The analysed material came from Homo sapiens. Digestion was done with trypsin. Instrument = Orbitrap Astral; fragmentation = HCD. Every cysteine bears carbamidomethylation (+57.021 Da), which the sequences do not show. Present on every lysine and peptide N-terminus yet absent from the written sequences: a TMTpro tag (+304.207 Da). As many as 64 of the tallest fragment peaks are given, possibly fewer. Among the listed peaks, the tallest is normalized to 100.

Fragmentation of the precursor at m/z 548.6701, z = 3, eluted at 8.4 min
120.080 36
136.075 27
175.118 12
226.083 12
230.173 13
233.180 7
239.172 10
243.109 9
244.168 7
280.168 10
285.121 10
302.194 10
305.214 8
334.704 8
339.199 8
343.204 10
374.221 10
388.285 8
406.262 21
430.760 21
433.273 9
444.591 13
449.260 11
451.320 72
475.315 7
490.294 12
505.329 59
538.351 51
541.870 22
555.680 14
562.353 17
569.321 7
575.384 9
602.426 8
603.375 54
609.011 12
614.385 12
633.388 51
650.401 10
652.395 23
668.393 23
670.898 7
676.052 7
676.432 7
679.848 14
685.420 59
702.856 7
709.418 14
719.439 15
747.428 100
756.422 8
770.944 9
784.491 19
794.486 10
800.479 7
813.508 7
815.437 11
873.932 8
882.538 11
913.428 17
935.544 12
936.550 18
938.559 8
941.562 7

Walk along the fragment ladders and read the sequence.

Precursor: m/z 548.6701; charge: 3+; neutral mass: 1642.988 Da.

From a start of water plus a proton (19.018), the y ions read from the C-terminal end:
y1 451.320: +432.302 = K(+304.21)
y2 538.351: +87.031 = S
y3 685.420: +147.069 = F
y4 784.491: +99.071 = V
Spacing between the final y ion and MH+: 859.50 = residues left unassigned

Starting from a proton (1.007), the b series reads from the N-terminus:
b1 406.262: +405.255 = T with the terminal +304.21
b2 505.329: +99.067 = V
b3 633.388: +128.059 = Q
b4 747.428: +114.040 = N

Across the two ladders, b 747.428 to the complement of y 784.491: 113.08 = L/I

Sequence matched: TVQNLVFSK (theoretical mass 1642.990 Da). The mass differences alone cannot distinguish L from I.

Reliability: almost certain, 99%
Ions assigned:
imm F	120.080
internal QN	243.109
intact tag	305.214
y3-NH3++	334.704
b1	406.262
y1	451.320
b2	505.329
y2	538.351
b3	633.388
y3-NH3	668.393
y3	685.420
a4	719.439
b4	747.428
y4	784.491